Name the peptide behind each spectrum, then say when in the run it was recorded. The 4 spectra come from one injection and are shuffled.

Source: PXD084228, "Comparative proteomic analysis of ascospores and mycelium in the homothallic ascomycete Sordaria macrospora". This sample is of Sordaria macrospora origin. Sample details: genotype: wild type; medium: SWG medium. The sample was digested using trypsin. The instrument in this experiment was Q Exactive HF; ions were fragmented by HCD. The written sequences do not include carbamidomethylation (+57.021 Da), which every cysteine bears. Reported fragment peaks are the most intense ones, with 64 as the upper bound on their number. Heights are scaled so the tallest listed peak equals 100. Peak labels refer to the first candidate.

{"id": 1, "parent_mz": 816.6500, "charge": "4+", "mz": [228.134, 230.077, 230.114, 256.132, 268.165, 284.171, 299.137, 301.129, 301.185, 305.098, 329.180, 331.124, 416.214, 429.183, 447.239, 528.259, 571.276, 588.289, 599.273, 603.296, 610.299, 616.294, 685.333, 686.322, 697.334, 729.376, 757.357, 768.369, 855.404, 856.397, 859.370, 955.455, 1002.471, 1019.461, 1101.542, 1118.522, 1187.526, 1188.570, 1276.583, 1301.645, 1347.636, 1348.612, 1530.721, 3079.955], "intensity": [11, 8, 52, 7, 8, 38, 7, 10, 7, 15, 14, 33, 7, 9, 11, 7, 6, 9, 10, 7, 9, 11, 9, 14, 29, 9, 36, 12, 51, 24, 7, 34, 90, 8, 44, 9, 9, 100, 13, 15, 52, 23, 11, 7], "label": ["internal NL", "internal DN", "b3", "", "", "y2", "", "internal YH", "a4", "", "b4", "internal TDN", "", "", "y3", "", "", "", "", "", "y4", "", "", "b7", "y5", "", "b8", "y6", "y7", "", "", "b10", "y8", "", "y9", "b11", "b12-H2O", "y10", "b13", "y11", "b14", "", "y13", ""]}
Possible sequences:
1. SAAVGYHAPTYSAAITATDNLSVFSASYYHK (prob. 99%)
Recorded at 54.0 min

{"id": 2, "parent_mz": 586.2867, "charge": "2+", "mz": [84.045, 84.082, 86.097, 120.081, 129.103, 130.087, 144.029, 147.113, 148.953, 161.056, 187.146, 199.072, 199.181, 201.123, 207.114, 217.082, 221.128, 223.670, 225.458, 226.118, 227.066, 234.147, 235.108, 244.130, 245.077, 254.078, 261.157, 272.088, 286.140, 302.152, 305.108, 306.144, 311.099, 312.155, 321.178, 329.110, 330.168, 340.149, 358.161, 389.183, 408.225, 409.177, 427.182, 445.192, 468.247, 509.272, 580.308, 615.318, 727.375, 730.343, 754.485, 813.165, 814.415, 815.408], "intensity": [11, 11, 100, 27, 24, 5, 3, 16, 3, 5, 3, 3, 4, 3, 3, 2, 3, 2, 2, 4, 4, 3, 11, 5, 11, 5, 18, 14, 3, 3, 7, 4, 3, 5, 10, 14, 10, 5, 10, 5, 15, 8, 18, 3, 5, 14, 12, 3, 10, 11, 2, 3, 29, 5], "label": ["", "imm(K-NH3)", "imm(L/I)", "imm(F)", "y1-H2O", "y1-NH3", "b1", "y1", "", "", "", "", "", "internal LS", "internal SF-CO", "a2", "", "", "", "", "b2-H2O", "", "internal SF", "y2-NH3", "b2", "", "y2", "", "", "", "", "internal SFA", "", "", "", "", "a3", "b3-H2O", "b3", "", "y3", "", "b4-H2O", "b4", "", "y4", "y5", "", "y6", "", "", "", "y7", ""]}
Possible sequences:
1. (+27.99)-DTLSFATFNK (prob. 85%)
2. none of these (prob. 15%)
Recorded at 62.7 min

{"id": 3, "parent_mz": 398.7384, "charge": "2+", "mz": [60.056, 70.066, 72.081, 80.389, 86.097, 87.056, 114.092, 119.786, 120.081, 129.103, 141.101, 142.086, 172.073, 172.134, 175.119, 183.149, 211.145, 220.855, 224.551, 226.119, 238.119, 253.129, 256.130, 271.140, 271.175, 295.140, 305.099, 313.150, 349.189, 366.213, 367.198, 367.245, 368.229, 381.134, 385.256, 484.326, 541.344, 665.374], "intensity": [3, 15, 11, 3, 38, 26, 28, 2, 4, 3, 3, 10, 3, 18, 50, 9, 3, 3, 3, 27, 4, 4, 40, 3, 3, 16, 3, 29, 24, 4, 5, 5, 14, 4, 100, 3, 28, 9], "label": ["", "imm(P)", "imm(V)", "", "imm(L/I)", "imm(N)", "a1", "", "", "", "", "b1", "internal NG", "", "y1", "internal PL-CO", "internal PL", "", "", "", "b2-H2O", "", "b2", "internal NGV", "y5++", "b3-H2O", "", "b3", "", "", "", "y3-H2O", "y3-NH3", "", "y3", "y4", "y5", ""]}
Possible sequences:
1. (+27.99)-INGVPLR (prob. 90%)
Recorded at 45.2 min

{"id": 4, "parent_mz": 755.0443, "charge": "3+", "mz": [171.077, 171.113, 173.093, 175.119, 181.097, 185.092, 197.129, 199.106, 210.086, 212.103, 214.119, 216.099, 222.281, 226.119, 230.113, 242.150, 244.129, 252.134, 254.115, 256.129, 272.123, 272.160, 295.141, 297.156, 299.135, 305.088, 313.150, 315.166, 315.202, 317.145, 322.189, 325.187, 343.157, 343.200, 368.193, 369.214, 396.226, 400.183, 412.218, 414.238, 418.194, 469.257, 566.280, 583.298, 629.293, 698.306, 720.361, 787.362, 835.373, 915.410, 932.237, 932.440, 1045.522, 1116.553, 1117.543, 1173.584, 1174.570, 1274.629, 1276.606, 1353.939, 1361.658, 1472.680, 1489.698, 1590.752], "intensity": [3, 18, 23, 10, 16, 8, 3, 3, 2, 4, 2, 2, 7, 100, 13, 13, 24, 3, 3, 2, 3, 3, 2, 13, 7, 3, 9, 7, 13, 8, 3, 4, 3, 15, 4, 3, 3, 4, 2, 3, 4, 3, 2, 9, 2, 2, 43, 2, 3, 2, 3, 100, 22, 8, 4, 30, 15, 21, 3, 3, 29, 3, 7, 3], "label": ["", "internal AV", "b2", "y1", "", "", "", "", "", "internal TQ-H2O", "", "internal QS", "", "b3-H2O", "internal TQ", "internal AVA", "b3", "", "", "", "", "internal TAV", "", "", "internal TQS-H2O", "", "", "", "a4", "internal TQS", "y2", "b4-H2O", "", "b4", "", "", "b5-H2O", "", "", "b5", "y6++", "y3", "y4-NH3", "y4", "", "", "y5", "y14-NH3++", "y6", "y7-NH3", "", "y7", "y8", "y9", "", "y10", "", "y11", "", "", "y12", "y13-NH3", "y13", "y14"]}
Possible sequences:
1. ATAVAASTTQSTGALPDHNFFR (prob. 99%)
Recorded at 36.0 min